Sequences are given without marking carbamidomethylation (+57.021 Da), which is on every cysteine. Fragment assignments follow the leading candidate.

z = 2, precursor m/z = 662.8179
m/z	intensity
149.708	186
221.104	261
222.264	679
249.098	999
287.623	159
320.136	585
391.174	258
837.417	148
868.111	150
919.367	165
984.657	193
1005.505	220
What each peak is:
  1005.505 y8
  249.098 b2
  320.136 b3
  391.174 b4
  221.104 a2
Ranking:
#1 (-17.03)-QHAAETTELWR (probable, 90%)
Error: +0.4 ppm
Explained intensity: 58%
Protein: Cytochrome c oxidase subunit 13, mitochondrial (SMACR_05406, A0A8S8ZQT7)
Measured neutral mass: 1323.621 Da
Stretches of unproven order: Q1-H2, E5-R11

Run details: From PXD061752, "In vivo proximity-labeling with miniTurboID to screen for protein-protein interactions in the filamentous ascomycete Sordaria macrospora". Organism: Sordaria macrospora. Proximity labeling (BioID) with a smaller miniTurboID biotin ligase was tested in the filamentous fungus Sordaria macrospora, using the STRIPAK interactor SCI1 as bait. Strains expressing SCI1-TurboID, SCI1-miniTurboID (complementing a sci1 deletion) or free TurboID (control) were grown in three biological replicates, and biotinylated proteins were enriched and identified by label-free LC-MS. Mycelium grown 3 days in BMM, biotin pulse; lysis, Strep-Tactin affinity capture of biotinylated proteins, SDS-PAGE, in-gel trypsin digestion, C18 StageTips; nanoLC C18 on Q Exactive HF, data-dependent top10 HCD; MaxQuant LFQ. The sample: material: mycelium, biotin affinity-enriched proteins; medium: Biomalt maize medium. The protease here was trypsin. The experiment used Q Exactive HF as its mass spectrometer. Multiply charged fragments may be listed at their singly charged m/z, since the data were charge-deconvoluted.